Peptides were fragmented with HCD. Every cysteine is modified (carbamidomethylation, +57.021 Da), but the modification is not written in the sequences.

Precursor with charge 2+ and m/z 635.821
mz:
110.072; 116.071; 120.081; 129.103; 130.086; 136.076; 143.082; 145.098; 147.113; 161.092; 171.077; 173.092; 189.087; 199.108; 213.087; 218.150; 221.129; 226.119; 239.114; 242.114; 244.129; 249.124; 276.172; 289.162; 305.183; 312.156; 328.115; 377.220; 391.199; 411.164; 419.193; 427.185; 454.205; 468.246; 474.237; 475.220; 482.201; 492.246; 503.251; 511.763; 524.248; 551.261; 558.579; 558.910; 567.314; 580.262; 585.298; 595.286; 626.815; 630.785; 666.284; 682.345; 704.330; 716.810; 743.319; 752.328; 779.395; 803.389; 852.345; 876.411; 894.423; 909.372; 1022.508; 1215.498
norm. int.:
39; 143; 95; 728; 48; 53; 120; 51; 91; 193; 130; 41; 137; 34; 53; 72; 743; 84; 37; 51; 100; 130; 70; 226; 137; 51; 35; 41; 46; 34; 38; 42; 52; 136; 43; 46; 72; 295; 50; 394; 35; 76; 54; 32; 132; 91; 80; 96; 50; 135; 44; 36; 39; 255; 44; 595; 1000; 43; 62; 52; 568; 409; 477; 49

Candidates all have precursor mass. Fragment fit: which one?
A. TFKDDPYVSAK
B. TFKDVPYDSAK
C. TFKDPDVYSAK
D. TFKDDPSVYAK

C
The b and y ions that match come to 13 for A, 11 for B, 15 for C and 12 for D.

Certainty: very high, 99%
Marked peaks: 779.40: y7, 221.13: a2, 129.10: y1-H2O, 894.42: y8, 511.76: y9²⁺, 492.25: b4, 305.18: y3, 468.25: y4, 567.31: y5, 249.12: b2, 244.13: internal-KD, 120.08: Imm-F, 147.11: y1, 585.30: y10²⁺, 218.15: y2, 276.17: internal-FK, 213.09: internal-DP, 136.08: Imm-Y, 876.41: y8-H2O, 312.16: internal-PDV, 503.25: y9-NH3²⁺, 626.82: prec-H2O²⁺, 130.09: y1-NH3, 475.22: b4-NH3, 391.20: internal-FKD, 803.39: b7, 474.24: b4-H2O, 427.19: internal-DPDV, 377.22: b3, 704.33: b6, 682.35: y6, 328.12: internal-DPD